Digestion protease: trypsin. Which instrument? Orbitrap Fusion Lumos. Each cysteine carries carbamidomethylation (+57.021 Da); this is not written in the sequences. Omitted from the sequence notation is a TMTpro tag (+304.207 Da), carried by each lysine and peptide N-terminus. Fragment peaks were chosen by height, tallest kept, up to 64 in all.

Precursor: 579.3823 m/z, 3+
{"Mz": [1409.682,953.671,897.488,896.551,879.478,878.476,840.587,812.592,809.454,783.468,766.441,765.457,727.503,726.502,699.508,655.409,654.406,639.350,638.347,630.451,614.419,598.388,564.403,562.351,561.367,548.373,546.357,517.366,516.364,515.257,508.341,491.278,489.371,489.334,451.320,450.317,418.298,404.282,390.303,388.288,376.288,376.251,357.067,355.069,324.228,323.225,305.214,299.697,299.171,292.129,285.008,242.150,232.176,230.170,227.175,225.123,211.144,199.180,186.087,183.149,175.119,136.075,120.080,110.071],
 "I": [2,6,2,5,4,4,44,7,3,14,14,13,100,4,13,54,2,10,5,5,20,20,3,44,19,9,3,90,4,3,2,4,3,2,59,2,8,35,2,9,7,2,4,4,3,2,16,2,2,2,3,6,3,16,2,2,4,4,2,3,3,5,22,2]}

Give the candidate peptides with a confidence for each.
VIPLIIQGFK, 0.99

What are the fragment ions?
| m/z | ion |
|---|---|
| 120.080 | imm. F |
| 183.149 | internal-IP-CO |
| 186.087 | internal-QG |
| 199.180 | internal-LI-CO |
| 211.144 | internal-IP |
| 227.175 | internal-LI |
| 242.150 | internal-IQ |
| 299.171 | internal-IQG |
| 299.697 | y2++ |
| 305.214 | tag ion |
| 324.228 | internal-IPL |
| 376.288 | a1 |
| 404.282 | b1 |
| 451.320 | y1 |
| 489.371 | a2 |
| 517.366 | b2 |
| 598.388 | y2 |
| 614.419 | b3 |
| 655.409 | y3 |
| 699.508 | a4 |
| 727.503 | b4 |
| 765.457 | y4-H2O |
| 766.441 | y4-NH3 |
| 783.468 | y4 |
| 812.592 | a5 |
| 840.587 | b5 |
| 896.551 | y5 |
| 953.671 | b6 |

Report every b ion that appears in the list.
b1, b2, b3, b4, b5 and b6.